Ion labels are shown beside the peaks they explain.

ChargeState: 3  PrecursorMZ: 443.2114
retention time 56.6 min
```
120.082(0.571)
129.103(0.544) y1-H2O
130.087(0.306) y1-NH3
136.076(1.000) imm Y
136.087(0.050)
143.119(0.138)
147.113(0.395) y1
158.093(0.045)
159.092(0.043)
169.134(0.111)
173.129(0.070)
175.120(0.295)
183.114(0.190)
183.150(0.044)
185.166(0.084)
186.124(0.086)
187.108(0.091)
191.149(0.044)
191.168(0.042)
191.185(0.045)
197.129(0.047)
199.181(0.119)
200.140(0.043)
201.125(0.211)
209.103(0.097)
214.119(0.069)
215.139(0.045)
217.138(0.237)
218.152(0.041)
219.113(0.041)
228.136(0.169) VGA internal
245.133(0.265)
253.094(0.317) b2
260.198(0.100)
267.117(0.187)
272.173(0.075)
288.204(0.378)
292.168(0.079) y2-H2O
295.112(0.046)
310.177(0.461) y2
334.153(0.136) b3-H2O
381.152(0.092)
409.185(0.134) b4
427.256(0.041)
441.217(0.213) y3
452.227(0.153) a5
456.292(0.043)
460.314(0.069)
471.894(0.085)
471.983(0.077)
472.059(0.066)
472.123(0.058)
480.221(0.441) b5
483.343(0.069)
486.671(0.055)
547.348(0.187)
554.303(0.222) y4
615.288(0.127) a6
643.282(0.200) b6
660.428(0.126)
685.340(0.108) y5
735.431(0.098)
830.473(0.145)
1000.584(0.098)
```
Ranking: {"HDVGAYMLMYK": "99%"}
Chemical formula: C60H90N14O16S2
Precursor error: +1.7 ppm
Taxon: Homo sapiens

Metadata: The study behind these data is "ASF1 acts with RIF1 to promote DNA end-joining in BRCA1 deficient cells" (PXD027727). The specimen is from Homo sapiens. Experimental condition: strain: HEK293T; material: cells; genotype: SFB tag knock-in at endogenous RIF1 N-terminus; treatment: bait: SFB-RIF1; extract: chromatin fraction, tandem affinity purification. Protein cleavage by trypsin. Instrument and fragmentation method: Q Exactive HF, HCD.